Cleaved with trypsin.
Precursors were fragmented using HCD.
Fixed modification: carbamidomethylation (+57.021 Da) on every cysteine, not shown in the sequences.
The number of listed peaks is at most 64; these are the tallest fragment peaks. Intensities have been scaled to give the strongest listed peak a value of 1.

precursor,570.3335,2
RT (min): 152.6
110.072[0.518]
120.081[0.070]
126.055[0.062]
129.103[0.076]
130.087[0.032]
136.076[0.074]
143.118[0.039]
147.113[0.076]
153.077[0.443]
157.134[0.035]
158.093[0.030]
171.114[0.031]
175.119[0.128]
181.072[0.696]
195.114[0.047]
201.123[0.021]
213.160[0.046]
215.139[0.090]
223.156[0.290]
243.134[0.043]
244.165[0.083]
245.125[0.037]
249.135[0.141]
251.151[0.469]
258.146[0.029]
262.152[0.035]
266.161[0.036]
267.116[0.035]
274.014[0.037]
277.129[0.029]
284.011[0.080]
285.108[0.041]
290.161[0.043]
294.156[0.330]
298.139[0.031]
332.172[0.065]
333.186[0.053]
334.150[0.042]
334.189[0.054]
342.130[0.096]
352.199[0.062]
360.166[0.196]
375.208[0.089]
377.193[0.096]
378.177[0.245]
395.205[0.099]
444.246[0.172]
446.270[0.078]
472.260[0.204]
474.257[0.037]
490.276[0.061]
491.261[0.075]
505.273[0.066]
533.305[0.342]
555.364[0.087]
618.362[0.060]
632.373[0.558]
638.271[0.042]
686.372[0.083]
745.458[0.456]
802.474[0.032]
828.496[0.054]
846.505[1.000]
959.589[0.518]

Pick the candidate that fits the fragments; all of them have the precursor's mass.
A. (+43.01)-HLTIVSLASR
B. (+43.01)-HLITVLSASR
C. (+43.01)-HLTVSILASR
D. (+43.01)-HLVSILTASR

A

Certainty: very strong, 99%
Peak identities: 175.119 = y1; 262.152 = y2; 333.186 = y3; 446.270 = y4; 533.305 = y5; 632.373 = y6; 745.458 = y7; 846.505 = y8; 959.589 = y9; 181.072 = b1; 294.156 = b2; 395.205 = b3; 158.093 = y1-17; 245.125 = y2-17; 828.496 = y8-18; 377.193 = b3-18; 490.276 = b4-18; 153.077 = a1; 266.161 = a2; 201.123 = int SL; 213.160 = int IV; 215.139 = int LT; 110.072 = H immonium